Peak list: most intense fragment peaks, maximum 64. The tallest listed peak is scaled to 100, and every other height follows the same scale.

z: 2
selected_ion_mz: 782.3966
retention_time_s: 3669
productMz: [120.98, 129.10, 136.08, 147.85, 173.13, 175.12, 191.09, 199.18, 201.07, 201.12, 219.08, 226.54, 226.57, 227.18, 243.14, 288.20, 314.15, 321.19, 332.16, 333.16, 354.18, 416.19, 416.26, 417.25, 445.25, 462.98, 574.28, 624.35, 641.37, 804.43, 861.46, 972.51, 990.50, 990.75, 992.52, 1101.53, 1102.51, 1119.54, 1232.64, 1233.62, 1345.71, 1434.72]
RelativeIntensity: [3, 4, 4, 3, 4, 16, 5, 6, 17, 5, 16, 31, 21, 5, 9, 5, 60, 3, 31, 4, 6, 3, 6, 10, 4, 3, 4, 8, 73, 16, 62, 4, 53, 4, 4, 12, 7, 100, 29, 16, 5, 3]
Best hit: MSLIEEGYPQQIR
Assignment confidence: 0.99
Could also be: none found
Mods: none
Chemical formula: C68H110N18O22S
Matched intensity: 84%
Backbone bonds with an ion: 10 of 12
Observed mass: 1562.779 Da
Order not shown by the fragments: M1-S2, P9-Q10
Marked peaks: [(1119.54, "y9"), (641.37, "y5"), (861.46, "y7"), (314.15, "b3-H2O"), (990.50, "y8"), (332.16, "b3"), (1232.64, "y10"), (201.07, "b2-H2O"), (804.43, "y6"), (219.08, "b2"), (175.12, "y1"), (1101.53, "y9-H2O"), (417.25, "a4"), (243.14, "IE internal"), (624.35, "y5-NH3"), (1102.51, "y9-NH3"), (199.18, "LI-CO internal"), (416.26, "y3"), (354.18, "PQQ internal"), (1345.71, "y11"), (288.20, "y2"), (201.12, "SL internal"), (191.09, "a2"), (227.18, "LI internal"), (136.08, "Y immonium"), (445.25, "b4"), (173.13, "SL-CO internal")]

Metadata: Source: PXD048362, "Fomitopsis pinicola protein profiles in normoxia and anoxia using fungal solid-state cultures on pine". Material from Fomitopsis pinicola was analysed. Digest: trypsin. The data come from Orbitrap Exploris 480.